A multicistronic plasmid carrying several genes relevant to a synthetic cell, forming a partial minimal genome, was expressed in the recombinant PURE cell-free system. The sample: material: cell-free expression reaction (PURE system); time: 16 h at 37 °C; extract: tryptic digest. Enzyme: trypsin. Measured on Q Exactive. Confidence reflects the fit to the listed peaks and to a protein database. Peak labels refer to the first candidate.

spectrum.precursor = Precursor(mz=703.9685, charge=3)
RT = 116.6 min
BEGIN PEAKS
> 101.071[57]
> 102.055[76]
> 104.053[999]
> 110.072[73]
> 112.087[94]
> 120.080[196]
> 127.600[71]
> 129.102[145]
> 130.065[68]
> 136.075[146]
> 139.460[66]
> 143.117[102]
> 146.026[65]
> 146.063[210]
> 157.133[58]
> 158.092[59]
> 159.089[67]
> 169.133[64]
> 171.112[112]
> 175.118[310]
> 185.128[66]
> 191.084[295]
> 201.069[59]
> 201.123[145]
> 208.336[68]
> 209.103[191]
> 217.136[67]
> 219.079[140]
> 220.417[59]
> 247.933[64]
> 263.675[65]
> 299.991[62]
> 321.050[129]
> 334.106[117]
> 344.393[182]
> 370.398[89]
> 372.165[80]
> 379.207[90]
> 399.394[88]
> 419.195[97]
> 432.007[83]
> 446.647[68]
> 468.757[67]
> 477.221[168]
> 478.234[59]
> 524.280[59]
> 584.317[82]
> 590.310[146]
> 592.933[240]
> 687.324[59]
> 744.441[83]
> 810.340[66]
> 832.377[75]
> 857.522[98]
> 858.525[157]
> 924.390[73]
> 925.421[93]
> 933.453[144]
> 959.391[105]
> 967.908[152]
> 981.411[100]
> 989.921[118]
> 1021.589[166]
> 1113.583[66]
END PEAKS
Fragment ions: 101.071 [immonium Q]; 104.053 [immonium M]; 112.087 [immonium R-NH3]; 120.080 [immonium F]; 158.092 [y1-NH3+]; 159.089 [immonium W]; 175.118 [y1+]; 191.084 [a2+]; 201.069 [b2-H2O+]; 219.079 [b2+]; 334.106 [b3+]; 477.221 [y4+]; 590.310 [y5+]; 592.933 [y14+++]; 687.324 [y6-NH3+]; 933.453 [y8+]; 981.411 [y16-NH3++]; 989.921 [y16++]
Call: MSDIMFEWVTQNIMNGR and a calcium ion in place of two protons (+37.947 Da), position not fixed by the fragments (tentative)
Measured neutral mass: 2108.884 Da